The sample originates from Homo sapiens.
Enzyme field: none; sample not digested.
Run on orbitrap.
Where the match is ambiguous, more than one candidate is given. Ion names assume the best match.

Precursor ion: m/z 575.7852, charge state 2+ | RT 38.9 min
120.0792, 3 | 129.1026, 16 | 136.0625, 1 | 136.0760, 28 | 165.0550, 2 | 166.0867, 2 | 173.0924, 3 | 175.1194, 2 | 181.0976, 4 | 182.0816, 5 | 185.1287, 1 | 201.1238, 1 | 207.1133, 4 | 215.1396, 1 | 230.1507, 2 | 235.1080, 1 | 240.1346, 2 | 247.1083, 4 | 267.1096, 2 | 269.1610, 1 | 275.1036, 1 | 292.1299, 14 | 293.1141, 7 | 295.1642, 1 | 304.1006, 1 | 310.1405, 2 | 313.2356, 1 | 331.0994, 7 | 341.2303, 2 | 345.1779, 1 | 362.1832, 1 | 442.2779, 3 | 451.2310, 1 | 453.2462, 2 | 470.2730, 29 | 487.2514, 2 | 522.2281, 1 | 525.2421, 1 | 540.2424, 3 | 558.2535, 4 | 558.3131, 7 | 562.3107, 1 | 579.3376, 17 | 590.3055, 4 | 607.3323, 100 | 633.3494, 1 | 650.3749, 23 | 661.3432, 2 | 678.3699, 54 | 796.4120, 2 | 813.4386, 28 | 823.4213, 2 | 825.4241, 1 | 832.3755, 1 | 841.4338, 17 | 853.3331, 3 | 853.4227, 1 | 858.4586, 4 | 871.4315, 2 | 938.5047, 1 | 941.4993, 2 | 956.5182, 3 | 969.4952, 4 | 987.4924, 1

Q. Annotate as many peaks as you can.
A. 136.0760 (immonium Y), 182.0816 (y1), 185.1287 (internal-AI), 207.1133 (internal-AY-CO), 235.1080 (internal-AY), 267.1096 (internal-EH), 292.1299 (y2-H2O), 293.1141 (y2-NH3), 295.1642 (b5-H2O++), 310.1405 (y2), 313.2356 (a3), 341.2303 (b3), 442.2779 (a4), 451.2310 (internal-AIEH), 453.2462 (b4-NH3), 470.2730 (b4), 579.3376 (a5), 590.3055 (b5-NH3), 607.3323 (b5), 650.3749 (a6), 661.3432 (b6-NH3), 678.3699 (b6), 813.4386 (a7), 823.4213 (b7-H2O), 841.4338 (b7), 941.4993 (a8), 969.4952 (b8)

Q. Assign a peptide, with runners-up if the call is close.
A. RAIEHAYQY, 99%

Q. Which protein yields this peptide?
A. Laminin subunit alpha-4 (LAMA4, Q16363), residues 1464 to 1472.

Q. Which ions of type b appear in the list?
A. b3, b4, b5, b6, b7 and b8.

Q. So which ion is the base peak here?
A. Identity of m/z 607.3323: b5 - the first 5 residues (RAIEH), charge 1+.